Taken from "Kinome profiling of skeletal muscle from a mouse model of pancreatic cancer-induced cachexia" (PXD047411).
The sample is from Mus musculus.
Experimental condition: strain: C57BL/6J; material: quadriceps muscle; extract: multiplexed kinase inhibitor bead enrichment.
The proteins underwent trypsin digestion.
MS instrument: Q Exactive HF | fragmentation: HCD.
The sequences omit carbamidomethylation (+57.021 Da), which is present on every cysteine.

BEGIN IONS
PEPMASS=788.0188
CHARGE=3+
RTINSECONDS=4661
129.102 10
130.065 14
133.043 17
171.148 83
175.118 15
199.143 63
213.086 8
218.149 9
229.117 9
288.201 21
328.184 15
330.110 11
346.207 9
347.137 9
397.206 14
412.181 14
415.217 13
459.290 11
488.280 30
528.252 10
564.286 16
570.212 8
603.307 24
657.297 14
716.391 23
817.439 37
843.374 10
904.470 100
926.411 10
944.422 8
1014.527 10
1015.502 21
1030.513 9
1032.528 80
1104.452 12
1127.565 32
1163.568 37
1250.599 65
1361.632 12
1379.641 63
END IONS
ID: NYLHEWTCMPDQNDVIQAK (confidence 99%)
Molecular formula: C102H152N28O33S2
Calculated monoisotopic mass: 2361.0518 Da
Precursor error: -7.3 ppm
Share of listed intensity explained: 18%
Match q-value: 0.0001
Species: Mus musculus
Neutral mass: 2361.035 Da
Order not shown by the fragments: N1-H4, D11-V15, A18-K19
Peaks accounted for:
- y1-18, 129.102
- C(cam) immonium, 133.043
- y2, 218.149
- y3, 346.207
- y4, 459.290
- b4, 528.252
- y10^2+, 564.286
- b5, 657.297
- b6, 843.374
- b7-18, 926.411
- b7, 944.422
- y9, 1030.513
- b8, 1104.452
- y10, 1127.565